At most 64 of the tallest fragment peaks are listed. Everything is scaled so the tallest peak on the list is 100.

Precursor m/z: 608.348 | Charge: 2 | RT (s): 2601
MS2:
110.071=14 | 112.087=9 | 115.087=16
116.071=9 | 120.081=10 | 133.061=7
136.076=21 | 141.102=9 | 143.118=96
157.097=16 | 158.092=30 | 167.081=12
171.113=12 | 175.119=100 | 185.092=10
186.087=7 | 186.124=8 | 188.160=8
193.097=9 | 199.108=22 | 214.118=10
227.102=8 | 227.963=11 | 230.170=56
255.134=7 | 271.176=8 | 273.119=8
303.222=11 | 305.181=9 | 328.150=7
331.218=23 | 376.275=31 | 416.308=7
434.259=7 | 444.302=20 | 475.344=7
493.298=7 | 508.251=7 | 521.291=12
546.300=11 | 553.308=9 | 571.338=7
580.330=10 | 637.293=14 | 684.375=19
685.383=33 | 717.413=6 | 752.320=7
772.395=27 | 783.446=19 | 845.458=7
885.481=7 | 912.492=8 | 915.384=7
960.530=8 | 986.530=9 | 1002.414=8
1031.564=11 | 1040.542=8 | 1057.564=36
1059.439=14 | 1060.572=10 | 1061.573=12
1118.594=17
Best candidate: [TMT6plex]-TLPEGSNLR
P(correct): 0.95
Close rivals: none
Modified residues: a TMT 6/10/11-plex tag on the N-terminus
Formula: C49[13C]4H91N14[15N]O17
Explained intensity: 31%
Backbone bonds with an ion: 4 of 8
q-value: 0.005
Source protein: SD16537p (rictor, Q7YU91)
Fragment annotation:
112.09 imm R-17
158.09 y1-17
175.12 y1
230.17 tag ion
271.18 y2-17
303.22 a1
331.22 b1
416.31 a2
444.30 b2
546.30 y5
772.40 y7
885.48 y8

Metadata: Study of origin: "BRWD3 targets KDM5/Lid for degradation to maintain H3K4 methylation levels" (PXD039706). Sample source (organism): Drosophila melanogaster. Sample conditions: material: embryos; time: 18-24 h after egg laying; extract: anti-HA immunoprecipitation; mixed conditions: BRWD3-HA IP and Oregon-R control IP, 3 replicates each. Cleavage enzyme: trypsin. Instrument: Orbitrap Fusion, HCD.